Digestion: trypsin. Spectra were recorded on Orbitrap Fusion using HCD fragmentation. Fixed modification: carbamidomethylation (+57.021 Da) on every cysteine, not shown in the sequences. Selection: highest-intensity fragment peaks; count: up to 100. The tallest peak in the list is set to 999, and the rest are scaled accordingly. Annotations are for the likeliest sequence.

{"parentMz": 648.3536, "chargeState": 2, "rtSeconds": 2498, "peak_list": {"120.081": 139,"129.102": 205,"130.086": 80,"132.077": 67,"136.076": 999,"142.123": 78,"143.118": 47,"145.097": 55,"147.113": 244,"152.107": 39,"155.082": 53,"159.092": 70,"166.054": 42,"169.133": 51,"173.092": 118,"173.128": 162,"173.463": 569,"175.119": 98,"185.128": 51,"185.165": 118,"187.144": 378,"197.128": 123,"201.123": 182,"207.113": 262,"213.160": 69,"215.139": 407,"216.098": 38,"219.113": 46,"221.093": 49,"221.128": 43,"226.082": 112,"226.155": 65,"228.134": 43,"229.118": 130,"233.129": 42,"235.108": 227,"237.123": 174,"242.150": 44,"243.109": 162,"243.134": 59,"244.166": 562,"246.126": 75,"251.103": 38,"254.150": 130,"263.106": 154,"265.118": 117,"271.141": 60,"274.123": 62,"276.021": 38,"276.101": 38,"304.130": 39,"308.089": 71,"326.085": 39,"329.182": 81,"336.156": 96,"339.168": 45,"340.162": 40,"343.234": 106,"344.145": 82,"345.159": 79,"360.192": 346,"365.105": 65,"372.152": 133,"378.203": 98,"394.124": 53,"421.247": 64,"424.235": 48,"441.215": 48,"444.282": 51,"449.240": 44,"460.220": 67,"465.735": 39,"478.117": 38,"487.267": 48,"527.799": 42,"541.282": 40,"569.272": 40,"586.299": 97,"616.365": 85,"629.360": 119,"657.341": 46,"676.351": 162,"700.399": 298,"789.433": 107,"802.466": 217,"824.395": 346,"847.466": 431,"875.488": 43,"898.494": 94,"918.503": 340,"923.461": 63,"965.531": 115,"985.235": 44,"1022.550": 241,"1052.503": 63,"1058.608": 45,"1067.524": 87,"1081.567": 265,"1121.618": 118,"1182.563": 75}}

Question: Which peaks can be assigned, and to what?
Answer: 147.113 y(1) +K | 244.166 y(2) +P | 343.234 y(3) +V | 444.282 y(4) +T | 629.360 y(6) +NA | 700.399 y(7) +A | 847.466 y(8) +F | 424.235 y(8)(2+) | 918.503 y(9) +A | 1081.567 y(10) +Y | 541.282 y(10)(2+) | 215.139 b(2) +LT | 378.203 b(3) +Y | 449.240 b(4) +A | 129.102 y(1)-H2O | 130.086 y(1)-NH3 | 226.155 y(2)-H2O | 197.128 b(2)-H2O | 360.192 b(3)-H2O | 187.144 a(2) | 421.247 a(4) | 145.097 int(AT-CO) | 155.082 int(AT-H2O) | 173.092 int(AT) | 173.128 int(TV-CO) | 201.123 int(TV) | 207.113 int(YA-CO) | 219.113 int(AF) | 235.108 int(YA) | 237.123 int(TY-CO) | 265.118 int(TY) | 336.156 int(TYA) | 120.081 imm(F) | 136.076 imm(Y)

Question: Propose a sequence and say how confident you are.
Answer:
1) LTYAFANATVPK | 0.99